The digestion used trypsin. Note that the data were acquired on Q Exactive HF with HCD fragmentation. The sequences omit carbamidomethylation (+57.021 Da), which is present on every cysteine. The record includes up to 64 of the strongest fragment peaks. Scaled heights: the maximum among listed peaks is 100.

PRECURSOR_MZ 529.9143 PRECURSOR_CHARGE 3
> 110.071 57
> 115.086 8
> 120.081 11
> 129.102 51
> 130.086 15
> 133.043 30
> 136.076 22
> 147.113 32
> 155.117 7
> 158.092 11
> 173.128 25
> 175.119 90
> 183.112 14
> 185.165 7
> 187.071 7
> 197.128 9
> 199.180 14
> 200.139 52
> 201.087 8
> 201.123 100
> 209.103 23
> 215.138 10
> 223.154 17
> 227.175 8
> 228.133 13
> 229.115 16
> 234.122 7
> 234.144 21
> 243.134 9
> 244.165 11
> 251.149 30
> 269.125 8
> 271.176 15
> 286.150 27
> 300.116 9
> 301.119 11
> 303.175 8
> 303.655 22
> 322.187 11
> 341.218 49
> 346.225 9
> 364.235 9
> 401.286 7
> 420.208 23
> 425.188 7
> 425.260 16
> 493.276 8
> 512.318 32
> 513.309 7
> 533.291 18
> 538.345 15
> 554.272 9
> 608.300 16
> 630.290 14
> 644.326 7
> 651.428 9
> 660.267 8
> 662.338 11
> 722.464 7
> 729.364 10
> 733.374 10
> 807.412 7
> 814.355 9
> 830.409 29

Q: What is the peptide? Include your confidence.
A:
1. HILEDSCAELGESK (firm)

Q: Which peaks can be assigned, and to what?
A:
110.071  immonium H
129.102  y(1)-H2O
147.113  y(1)
133.043  immonium C(cam)
251.149  b(2)
420.208  y(4)
234.144  y(2)
533.291  y(5)
223.154  a(2)
608.300  b(5)
130.086  y(1)-NH3
662.338  y(6)
733.374  y(7)
364.235  b(3)
346.225  b(3)-H2O
493.276  b(4)
644.326  y(6)-H2O
Probable co-eluting peptide: DITVCEPPK [z=2] - y(2) 244.165, y(3) 341.218, y(5) 630.290, y(6) 729.364, y(7) 830.409